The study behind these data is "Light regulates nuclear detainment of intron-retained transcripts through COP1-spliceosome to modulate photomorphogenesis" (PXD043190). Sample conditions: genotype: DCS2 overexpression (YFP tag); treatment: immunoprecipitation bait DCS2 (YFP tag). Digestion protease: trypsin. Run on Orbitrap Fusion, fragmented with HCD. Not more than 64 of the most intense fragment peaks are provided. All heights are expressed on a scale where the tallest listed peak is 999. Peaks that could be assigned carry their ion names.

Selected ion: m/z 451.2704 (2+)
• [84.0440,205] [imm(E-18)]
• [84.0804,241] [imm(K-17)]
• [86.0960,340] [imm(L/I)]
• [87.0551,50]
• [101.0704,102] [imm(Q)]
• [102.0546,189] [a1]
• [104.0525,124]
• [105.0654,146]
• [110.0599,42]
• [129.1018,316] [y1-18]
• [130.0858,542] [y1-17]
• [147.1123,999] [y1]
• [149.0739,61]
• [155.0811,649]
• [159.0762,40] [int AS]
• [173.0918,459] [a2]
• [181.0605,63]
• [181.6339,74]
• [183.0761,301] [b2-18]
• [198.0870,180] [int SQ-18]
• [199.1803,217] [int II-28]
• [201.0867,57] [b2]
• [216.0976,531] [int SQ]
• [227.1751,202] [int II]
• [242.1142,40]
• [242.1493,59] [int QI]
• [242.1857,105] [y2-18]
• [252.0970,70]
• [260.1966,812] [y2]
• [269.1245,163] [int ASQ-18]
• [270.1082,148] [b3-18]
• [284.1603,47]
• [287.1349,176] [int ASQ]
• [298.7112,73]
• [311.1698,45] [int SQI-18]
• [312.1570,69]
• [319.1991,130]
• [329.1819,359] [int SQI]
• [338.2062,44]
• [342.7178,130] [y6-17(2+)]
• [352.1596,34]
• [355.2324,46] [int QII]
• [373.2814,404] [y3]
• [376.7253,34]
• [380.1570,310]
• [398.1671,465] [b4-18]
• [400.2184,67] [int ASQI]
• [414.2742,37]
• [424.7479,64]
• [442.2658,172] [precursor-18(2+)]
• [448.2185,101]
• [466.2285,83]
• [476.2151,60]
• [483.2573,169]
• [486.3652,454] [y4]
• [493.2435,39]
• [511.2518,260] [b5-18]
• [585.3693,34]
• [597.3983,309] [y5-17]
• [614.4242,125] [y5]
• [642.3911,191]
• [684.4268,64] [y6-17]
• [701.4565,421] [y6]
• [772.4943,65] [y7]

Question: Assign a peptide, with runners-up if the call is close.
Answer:
1) EASQIIIK	very strong, 99%

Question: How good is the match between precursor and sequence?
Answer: theoretical_mz=451.2713; error=-2.0 ppm.